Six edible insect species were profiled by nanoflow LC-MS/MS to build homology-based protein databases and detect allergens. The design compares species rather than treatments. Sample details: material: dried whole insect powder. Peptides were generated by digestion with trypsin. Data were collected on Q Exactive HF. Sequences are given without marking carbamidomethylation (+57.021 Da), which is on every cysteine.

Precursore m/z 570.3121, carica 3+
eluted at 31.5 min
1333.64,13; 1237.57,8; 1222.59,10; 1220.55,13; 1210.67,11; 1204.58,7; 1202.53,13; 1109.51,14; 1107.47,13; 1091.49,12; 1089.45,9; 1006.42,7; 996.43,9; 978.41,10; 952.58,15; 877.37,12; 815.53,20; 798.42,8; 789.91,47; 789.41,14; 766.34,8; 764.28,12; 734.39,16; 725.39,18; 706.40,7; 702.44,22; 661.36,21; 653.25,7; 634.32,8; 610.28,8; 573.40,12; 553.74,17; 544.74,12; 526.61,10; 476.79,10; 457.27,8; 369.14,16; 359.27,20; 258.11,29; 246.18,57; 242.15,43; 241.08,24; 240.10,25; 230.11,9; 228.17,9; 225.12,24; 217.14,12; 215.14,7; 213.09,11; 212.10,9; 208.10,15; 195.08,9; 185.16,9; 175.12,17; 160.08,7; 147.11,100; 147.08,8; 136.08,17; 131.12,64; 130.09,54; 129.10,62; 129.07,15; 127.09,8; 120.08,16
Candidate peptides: unknown
Precursor neutral mass: 1707.914 Da